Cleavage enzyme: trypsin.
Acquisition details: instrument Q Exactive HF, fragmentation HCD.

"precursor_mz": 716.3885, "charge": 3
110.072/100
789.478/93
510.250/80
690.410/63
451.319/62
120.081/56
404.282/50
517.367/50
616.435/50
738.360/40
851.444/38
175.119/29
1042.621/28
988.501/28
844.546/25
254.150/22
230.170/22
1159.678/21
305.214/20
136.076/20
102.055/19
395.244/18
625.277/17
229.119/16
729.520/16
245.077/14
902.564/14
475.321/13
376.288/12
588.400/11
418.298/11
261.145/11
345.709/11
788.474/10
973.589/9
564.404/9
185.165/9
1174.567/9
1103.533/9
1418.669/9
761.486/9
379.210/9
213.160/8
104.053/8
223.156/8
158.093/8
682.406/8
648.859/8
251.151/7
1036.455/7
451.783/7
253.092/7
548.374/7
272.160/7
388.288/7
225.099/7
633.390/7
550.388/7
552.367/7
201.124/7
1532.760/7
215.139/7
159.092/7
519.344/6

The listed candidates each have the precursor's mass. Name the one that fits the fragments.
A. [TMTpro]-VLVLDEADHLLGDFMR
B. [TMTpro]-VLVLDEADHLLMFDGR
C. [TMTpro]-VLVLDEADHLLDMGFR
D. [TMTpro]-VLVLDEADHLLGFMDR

Best fit: C

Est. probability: 0.99
Explained peaks: 102.06 imm. E, 104.05 imm. M, 110.07 imm. H, 120.08 imm. F, 158.09 y_1-NH3, 175.12 y_1, 185.17 internal LV-CO, 201.12 internal LD-CO, 213.16 internal LV, 223.16 internal HL-CO, 225.10 internal DH-CO, 229.12 internal LD, 245.08 internal DE, 251.15 internal HL, 253.09 internal DH, 305.21 intact tag, 376.29 a_1, 379.21 y_3, 404.28 b_1, 510.25 y_4, 517.37 b_2, 616.44 b_3, 625.28 y_5, 648.86 b_9++, 729.52 b_4, 738.36 y_6, 844.55 b_5, 851.44 y_7, 973.59 b_6, 988.50 y_8, 1103.53 y_9, 1174.57 y_10